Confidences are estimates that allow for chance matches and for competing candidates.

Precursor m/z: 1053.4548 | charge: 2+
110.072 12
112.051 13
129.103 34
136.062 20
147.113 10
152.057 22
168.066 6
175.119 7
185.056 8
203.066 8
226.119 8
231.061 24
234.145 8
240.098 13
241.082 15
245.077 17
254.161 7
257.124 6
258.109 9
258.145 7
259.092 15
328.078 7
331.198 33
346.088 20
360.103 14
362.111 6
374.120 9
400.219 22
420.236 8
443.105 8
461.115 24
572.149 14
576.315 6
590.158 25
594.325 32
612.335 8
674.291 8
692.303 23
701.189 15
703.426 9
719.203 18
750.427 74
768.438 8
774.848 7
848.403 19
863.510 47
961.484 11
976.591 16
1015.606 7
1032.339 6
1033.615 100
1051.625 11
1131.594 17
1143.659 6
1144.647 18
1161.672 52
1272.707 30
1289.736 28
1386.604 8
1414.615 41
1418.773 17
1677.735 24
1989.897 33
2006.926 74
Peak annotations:
mz,ion
147.113,y1 +K
234.145,y2 +S
331.198,y3 +P
692.303,y6 +PPS[Phospho]
848.403,y7 +R
961.484,y8 +I
1131.594,y10 +GL
231.061,b2 +DD
346.088,b3 +D
461.115,b4 +D
590.158,b5 +E
719.203,b6 +E
1032.339,b9 +QQG
1414.615,b12 +LIR
129.103,y1-H2O
400.219,y4-H3PO4
594.325,y6-H3PO4
674.291,y6-H2O
750.427,y7-H3PO4
863.510,y8-H3PO4
976.591,y9-H3PO4
1033.615,y10-H3PO4
1161.672,y11-H3PO4
1289.736,y12-H3PO4
1418.773,y13-H3PO4
328.078,b3-H2O
443.105,b4-H2O
572.149,b5-H2O
701.189,b6-H2O
1677.735,b15-H3PO4
203.066,a2
240.098,int EQ-H2O
241.082,int EE-H2O
245.077,int DE
254.161,int RP
257.124,int QQ
258.109,int EQ
259.092,int EE
360.103,int DDE
362.111,int PPS[Phospho]
374.120,int DEE
Hits:
  DDDDEEQQGLIRPPS[Phospho]PSK [secure, 99%]
Modified residues: phosphorylation on S15
Elemental formula: C83H133N24O38P
Calculated mass: 2104.8950 Da
Precursor mass error: +0.0 ppm
Intensity explained: 73%
Bond coverage: 13 of 17
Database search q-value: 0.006
Neutral mass: 2104.895 Da

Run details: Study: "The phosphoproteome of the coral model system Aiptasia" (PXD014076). Sample: Exaiptasia diaphana. Phosphoproteomics of the sea anemone Aiptasia comparing aposymbiotic (symbiont-free) and symbiotic anemones. Conditions of this sample: material: whole anemones; extract: TiO2 phosphopeptide enrichment after high pH fractionation. The protein sample was treated with trypsin for digestion. Fragments with a clear isotope pattern were recalculated as singly charged ions.